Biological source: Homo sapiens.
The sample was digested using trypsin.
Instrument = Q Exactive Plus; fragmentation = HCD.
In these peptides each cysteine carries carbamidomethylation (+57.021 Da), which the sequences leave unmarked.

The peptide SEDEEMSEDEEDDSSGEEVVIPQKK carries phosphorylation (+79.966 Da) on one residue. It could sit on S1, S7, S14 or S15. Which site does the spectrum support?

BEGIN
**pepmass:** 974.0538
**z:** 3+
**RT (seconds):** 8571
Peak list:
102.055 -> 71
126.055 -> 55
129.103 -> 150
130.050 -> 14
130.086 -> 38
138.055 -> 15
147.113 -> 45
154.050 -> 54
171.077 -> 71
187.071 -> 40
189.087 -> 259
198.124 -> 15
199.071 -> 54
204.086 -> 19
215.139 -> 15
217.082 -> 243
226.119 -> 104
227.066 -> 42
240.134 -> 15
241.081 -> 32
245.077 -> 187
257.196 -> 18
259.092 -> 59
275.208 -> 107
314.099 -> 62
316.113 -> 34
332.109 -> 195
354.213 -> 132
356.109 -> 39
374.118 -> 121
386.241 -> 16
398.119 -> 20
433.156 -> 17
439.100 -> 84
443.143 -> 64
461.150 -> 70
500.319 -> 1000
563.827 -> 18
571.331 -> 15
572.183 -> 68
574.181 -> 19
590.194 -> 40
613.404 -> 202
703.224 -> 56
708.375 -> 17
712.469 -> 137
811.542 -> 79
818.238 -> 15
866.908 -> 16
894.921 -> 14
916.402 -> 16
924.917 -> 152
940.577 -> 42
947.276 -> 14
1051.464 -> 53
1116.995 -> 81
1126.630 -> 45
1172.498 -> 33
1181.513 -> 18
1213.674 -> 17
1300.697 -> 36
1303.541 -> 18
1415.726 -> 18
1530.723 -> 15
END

A modification at S7 accounts for b2 at 217.082, b3 at 332.109 and b4 at 461.150, whereas one at S1 does not. The ions y13^2+ at 708.375, y12 at 1300.697 and y13 at 1415.726 fit S7 and not S14. ion(s): y13^2+ at 708.375, y12 at 1300.697 and y13 at 1415.726 | fits: S7 | does not fit: S15. With the modification at S7, the peptide reads SEDEEMS[+79.9663]EDEEDDSSGEEVVIPQKK.

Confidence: almost certain
Labelled peaks:
- y4, 500.319
- a2, 189.087
- b2, 217.082
- y5, 613.404
- b3, 332.109
- internal-ED, 245.077
- y1-H2O, 129.103
- y6, 712.469
- internal-PQK, 354.213
- internal-EDE, 374.118
- y2, 275.208
- internal-PQ, 226.119
- y20-H3PO4^2+, 1116.995
- y7, 811.542
- Imm-E, 102.055
- b4, 461.150
- b5-H2O, 572.183
- b4-H2O, 443.143
- b3-H2O, 314.099
- internal-EE, 259.092
- b6-H2O, 703.224
- b2-H2O, 199.071
- y19-H3PO4^2+, 1051.464
- y1, 147.113
- y10, 1126.630
- y8, 940.577
- internal-ED-H2O, 227.066
- b5, 590.194
- internal-GE, 187.071
- internal-EDE-H2O, 356.109
- y1-NH3, 130.086
- y12, 1300.697
- internal-GEE, 316.113
- internal-EE-H2O, 241.081
- y13, 1415.726
- y21-H3PO4^2+, 1181.513
- y10^2+, 563.827
- y23-H3PO4^2+, 1303.541
- y2-H2O, 257.196
- y13^2+, 708.375
- a4, 433.156
- y11, 1213.674
- y3-NH3, 386.241
- internal-PQ-CO, 198.124
- y16^2+, 894.921